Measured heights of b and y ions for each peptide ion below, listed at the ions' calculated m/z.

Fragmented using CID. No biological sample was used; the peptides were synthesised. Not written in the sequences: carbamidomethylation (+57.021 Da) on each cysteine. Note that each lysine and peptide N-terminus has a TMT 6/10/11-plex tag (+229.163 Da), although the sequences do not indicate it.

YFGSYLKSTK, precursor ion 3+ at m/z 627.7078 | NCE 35
376.2757 Th, 16.0 "y1";
393.2336 Th, 21.0 "b1";
461.3103 Th, 18.0 "y4^2";
477.3234 Th, 13.0 "y2";
517.8524 Th, 19.0 "y5^2";
540.3019 Th, 14.0 "b2";
564.3555 Th, 30.0 "y3";
597.3234 Th, 8.0 "b3";
599.3840 Th, 17.0 "y6^2";
642.9000 Th, 8.0 "y7^2";
659.3840 Th, 36.0 "b7^2";
671.4108 Th, 47.0 "y8^2";
684.3555 Th, 8.0 "b4";
702.9000 Th, 18.0 "b8^2";
744.9449 Th, 100.0 "y9^2";
753.4238 Th, 11.0 "b9^2";
847.4188 Th, 15.0 "b5";
921.6133 Th, 7.0 "y4";
960.5028 Th, 8.0 "b6";
1034.6974 Th, 2.0 "y5"

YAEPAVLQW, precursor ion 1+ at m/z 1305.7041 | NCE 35
393.2336 Th, 5.0 "b1";
464.2707 Th, 11.0 "b2";
593.3132 Th, 54.0 "b3";
690.3660 Th, 7.0 "b4";
713.3981 Th, 14.0 "y6";
761.4031 Th, 36.0 "b5";
842.4407 Th, 2.0 "y7";
860.4716 Th, 76.0 "b6";
913.4778 Th, 1.0 "y8";
973.5556 Th, 71.0 "b7";
1101.6141 Th, 100.0 "b8"

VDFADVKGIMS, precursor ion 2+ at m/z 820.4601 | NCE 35
329.2386 Th, 9.0 "b1";
444.2656 Th, 49.0 "b2";
591.3340 Th, 27.0 "b3";
617.3658 Th, 26.0 "b7^2";
645.8765 Th, 52.0 "b8^2";
662.3711 Th, 9.0 "b4";
702.4186 Th, 68.0 "b9^2";
764.4538 Th, 18.0 "y5";
767.9388 Th, 100.0 "b10^2";
777.3980 Th, 91.0 "b5";
863.5222 Th, 65.0 "y6";
876.4664 Th, 9.0 "b6";
978.5491 Th, 11.0 "y7";
1049.5863 Th, 11.0 "y8";
1196.6547 Th, 37.0 "y9";
1311.6816 Th, 16.0 "y10"

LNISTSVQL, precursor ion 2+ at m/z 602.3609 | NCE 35
260.1605 Th, 33.3 "y2";
359.2289 Th, 3.7 "y3";
446.2609 Th, 3.7 "y4";
547.3086 Th, 7.4 "y5";
570.3813 Th, 18.5 "b3";
634.3406 Th, 3.7 "y6";
657.4133 Th, 7.4 "b4";
758.4610 Th, 14.8 "b5";
845.4930 Th, 18.5 "b6";
944.5614 Th, 100.0 "b7"

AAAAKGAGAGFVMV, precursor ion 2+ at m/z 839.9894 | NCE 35
301.2073 Th, 2.0 "b1";
372.2444 Th, 2.0 "b2";
443.2816 Th, 2.0 "b3";
500.3212 Th, 4.0 "b7^2";
514.3187 Th, 3.0 "b4";
528.8319 Th, 6.0 "b8^2";
552.2850 Th, 1.0 "y5";
564.3505 Th, 10.0 "b9^2";
583.3337 Th, 1.0 "y10^2";
592.8612 Th, 19.0 "b10^2";
623.3221 Th, 2.0 "y6";
654.3708 Th, 3.0 "y12^2";
666.3954 Th, 70.0 "b11^2";
680.3436 Th, 2.0 "y7";
715.9296 Th, 100.0 "b12^2";
751.3807 Th, 1.0 "y8";
781.4499 Th, 75.0 "b13^2";
808.4022 Th, 17.0 "y9";
871.5765 Th, 5.0 "b5";
928.5980 Th, 2.0 "b6";
999.6351 Th, 5.0 "b7";
1056.6566 Th, 3.0 "b8";
1127.6937 Th, 2.0 "b9";
1165.6600 Th, 3.0 "y10";
1184.7152 Th, 1.0 "b10";
1236.6971 Th, 2.0 "y11";
1307.7343 Th, 3.0 "y12";
1331.7836 Th, 1.0 "b11";
1378.7714 Th, 3.0 "y13";
1430.8521 Th, 1.0 "b12"

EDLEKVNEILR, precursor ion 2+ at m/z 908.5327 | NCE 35
359.2128 Th, 6.0 "b1";
401.2871 Th, 11.0 "y3";
474.2397 Th, 36.0 "b2";
530.3297 Th, 4.0 "y4";
537.3158 Th, 3.0 "b5^2";
550.8531 Th, 14.0 "y7^2";
586.8500 Th, 4.0 "b6^2";
587.3238 Th, 8.0 "b3";
615.3744 Th, 3.0 "y8^2";
643.8715 Th, 6.0 "b7^2";
644.3726 Th, 16.0 "y5";
671.9164 Th, 100.0 "y9^2";
708.3928 Th, 36.0 "b8^2";
716.3664 Th, 21.0 "b4";
729.4299 Th, 27.0 "y10^2";
743.4410 Th, 11.0 "y6";
764.9348 Th, 26.0 "b9^2";
821.4768 Th, 36.0 "b10^2";
1073.6243 Th, 10.0 "b5";
1100.6989 Th, 26.0 "y7";
1172.6927 Th, 8.0 "b6";
1229.7415 Th, 8.0 "y8";
1286.7356 Th, 6.0 "b7";
1342.8256 Th, 35.0 "y9";
1415.7782 Th, 14.0 "b8";
1457.8525 Th, 11.0 "y10";
1528.8623 Th, 7.0 "b9";
1641.9464 Th, 18.0 "b10"

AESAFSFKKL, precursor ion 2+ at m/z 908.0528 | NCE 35
301.2073 Th, 6.0 "b1";
430.2499 Th, 17.0 "b2";
489.3598 Th, 100.0 "y2";
517.2819 Th, 13.0 "b3";
540.8627 Th, 5.0 "y5^2";
588.3190 Th, 48.0 "b4";
614.3969 Th, 4.0 "y6^2";
649.9155 Th, 3.0 "y7^2";
663.8765 Th, 6.0 "b8^2";
693.4315 Th, 27.0 "y8^2";
735.3875 Th, 15.0 "b5";
757.9528 Th, 10.0 "y9^2";
822.4195 Th, 12.0 "b6";
842.5055 Th, 90.0 "b9^2";
846.6177 Th, 16.0 "y3";
969.4879 Th, 5.0 "b7";
993.6861 Th, 12.0 "y4";
1080.7181 Th, 25.0 "y5";
1227.7865 Th, 21.0 "y6";
1298.8236 Th, 11.0 "y7";
1326.7458 Th, 12.0 "b8";
1385.8557 Th, 17.0 "y8";
1514.8983 Th, 8.0 "y9"

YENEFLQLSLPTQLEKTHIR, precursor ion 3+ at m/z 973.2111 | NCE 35
393.2336 Th, 6.4 "b1";
425.2619 Th, 8.5 "y3";
442.2874 Th, 19.2 "y5^2";
506.8087 Th, 2.1 "y6^2";
522.2761 Th, 14.9 "b2";
526.3096 Th, 10.6 "y4";
563.3507 Th, 6.4 "y7^2";
627.3800 Th, 10.6 "y8^2";
636.3190 Th, 12.8 "b3";
726.4302 Th, 95.8 "y10^2";
765.3616 Th, 72.4 "b4";
782.9722 Th, 17.0 "y11^2";
826.4883 Th, 34.0 "y12^2";
883.0303 Th, 17.0 "y13^2";
883.5675 Th, 34.0 "y5";
912.4301 Th, 100.0 "b5";
947.0596 Th, 25.5 "y14^2";
1003.6016 Th, 10.6 "y15^2";
1012.6101 Th, 14.9 "y6";
1025.5142 Th, 55.3 "b6";
1077.1359 Th, 21.3 "y16^2";
1125.6942 Th, 25.5 "y7";
1141.6571 Th, 10.6 "y17^2";
1153.5728 Th, 46.8 "b7";
1196.6619 Th, 14.9 "b16^2";
1198.6786 Th, 23.4 "y18^2";
1247.1857 Th, 6.4 "b17^2";
1253.7527 Th, 10.6 "y8";
1263.1998 Th, 12.8 "y19^2";
1266.6567 Th, 21.3 "b8";
1315.7152 Th, 17.0 "b18^2";
1353.6888 Th, 19.2 "b9";
1354.8004 Th, 21.3 "y9";
1372.2572 Th, 17.0 "b19^2";
1451.8531 Th, 97.9 "y10";
1466.7728 Th, 8.5 "b10";
1564.9373 Th, 8.5 "y11";
1651.9692 Th, 14.9 "y12";
1765.0533 Th, 4.3 "y13";
1792.9319 Th, 8.5 "b13"

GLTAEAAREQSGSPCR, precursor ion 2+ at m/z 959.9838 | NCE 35
400.2757 Th, 15.6 "b2";
432.2024 Th, 18.8 "y3";
501.3234 Th, 34.4 "b3";
519.2344 Th, 9.4 "y4";
538.7487 Th, 3.1 "y9^2";
564.8141 Th, 6.2 "b9^2";
572.3605 Th, 31.2 "b4";
574.2673 Th, 6.2 "y10^2";
576.2559 Th, 9.4 "y5";
609.7858 Th, 31.2 "y11^2";
628.8434 Th, 9.4 "b10^2";
663.2879 Th, 12.5 "y6";
672.3595 Th, 15.6 "b11^2";
674.3071 Th, 12.5 "y12^2";
701.4031 Th, 100.0 "b5";
709.8257 Th, 15.6 "y13^2";
744.3862 Th, 9.4 "b13^2";
760.3495 Th, 18.8 "y14^2";
772.4402 Th, 25.0 "b6";
791.3464 Th, 65.6 "y7";
792.9126 Th, 28.1 "b14^2";
816.8915 Th, 6.2 "y15^2";
843.4774 Th, 31.2 "b7";
872.9279 Th, 56.2 "b15^2";
920.3890 Th, 87.5 "y8";
999.5784 Th, 21.9 "b8";
1076.4901 Th, 6.2 "y9";
1128.6211 Th, 62.5 "b9";
1147.5272 Th, 6.2 "y10";
1218.5645 Th, 50.0 "y11";
1256.6797 Th, 15.6 "b10";
1343.7117 Th, 12.5 "b11";
1400.7332 Th, 15.6 "b12";
1418.6440 Th, 25.0 "y13";
1487.7651 Th, 34.4 "b13";
1744.8485 Th, 28.1 "b15"

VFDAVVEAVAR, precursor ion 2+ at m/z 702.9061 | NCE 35
329.2386 Th, 21.0 "b1";
416.2616 Th, 30.0 "y4";
476.3070 Th, 9.0 "b2";
545.3042 Th, 5.0 "y5";
591.3340 Th, 98.0 "b3";
644.3726 Th, 7.0 "y6";
662.3711 Th, 13.0 "b4";
743.4410 Th, 7.0 "y7";
761.4395 Th, 29.0 "b5";
814.4781 Th, 100.0 "y8";
860.5079 Th, 15.0 "b6";
929.5051 Th, 14.0 "y9";
989.5505 Th, 23.0 "b7";
1060.5876 Th, 11.0 "b8";
1076.5735 Th, 45.0 "y10";
1159.6560 Th, 8.0 "b9";
1230.6931 Th, 9.0 "b10"

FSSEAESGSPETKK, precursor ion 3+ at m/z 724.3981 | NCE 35
367.2704 Th, 4.0 "y2^2";
376.2757 Th, 26.0 "y1";
377.2386 Th, 18.0 "b1";
417.7943 Th, 46.0 "y3^2";
464.2707 Th, 13.0 "b2";
482.3156 Th, 3.0 "y4^2";
530.8420 Th, 100.0 "y5^2";
551.3027 Th, 9.0 "b3";
574.3580 Th, 18.0 "y6^2";
602.8687 Th, 17.0 "y7^2";
646.3847 Th, 46.0 "y8^2";
680.3453 Th, 44.0 "b4";
710.9060 Th, 13.0 "y9^2";
733.5336 Th, 9.0 "y2";
746.4246 Th, 40.0 "y10^2";
751.3824 Th, 20.0 "b5";
810.9459 Th, 14.0 "y11^2";
834.5813 Th, 13.0 "y3";
854.4619 Th, 33.0 "y12^2";
880.4250 Th, 41.0 "b6";
897.9779 Th, 70.0 "y13^2";
963.6239 Th, 8.0 "y4";
967.4570 Th, 10.0 "b7";
1024.4785 Th, 13.0 "b8";
1060.6766 Th, 33.0 "y5";
1111.5105 Th, 27.0 "b9";
1147.7087 Th, 4.0 "y6";
1204.7301 Th, 5.0 "y7";
1291.7622 Th, 12.0 "y8";
1337.6058 Th, 13.0 "b11";
1420.8048 Th, 2.0 "y9";
1438.6536 Th, 2.0 "b12";
1491.8419 Th, 1.0 "y10";
1620.8845 Th, 1.0 "y11"